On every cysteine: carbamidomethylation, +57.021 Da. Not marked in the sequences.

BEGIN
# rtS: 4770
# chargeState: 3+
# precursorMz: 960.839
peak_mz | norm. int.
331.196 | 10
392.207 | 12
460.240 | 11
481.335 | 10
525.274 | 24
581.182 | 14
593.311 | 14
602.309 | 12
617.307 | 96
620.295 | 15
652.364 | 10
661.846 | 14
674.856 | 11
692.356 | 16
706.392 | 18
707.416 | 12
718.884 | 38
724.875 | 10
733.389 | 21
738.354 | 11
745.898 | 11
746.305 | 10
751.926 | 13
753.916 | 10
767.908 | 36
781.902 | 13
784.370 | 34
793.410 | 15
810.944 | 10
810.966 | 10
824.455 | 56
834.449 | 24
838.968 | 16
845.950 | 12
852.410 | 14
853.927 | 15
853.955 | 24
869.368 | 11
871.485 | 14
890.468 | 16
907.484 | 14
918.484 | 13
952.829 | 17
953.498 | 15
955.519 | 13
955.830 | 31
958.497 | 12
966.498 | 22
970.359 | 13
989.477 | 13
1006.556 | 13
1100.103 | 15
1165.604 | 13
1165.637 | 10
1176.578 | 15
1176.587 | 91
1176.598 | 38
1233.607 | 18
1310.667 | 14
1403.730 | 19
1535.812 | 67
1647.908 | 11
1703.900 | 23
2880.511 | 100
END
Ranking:
  LFEYMVSNRPIIAIGPNGSDFADIIK	toss-up
Precursor neutral mass: 2879.495 Da
Annotation:
y12^2: 617.307
b13^2: 767.908
b14^2: 824.455
b7-H2O: 852.410
y8-H2O: 890.468
b17^2: 958.497
y11: 1176.587
y12: 1233.607
y24^2: 1310.667
b14: 1647.908

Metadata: Material from Flavobacterium johnsoniae was analysed. Sample conditions: medium: CYE medium. Protein digestion was performed with trypsin. Measured on timsTOF Pro.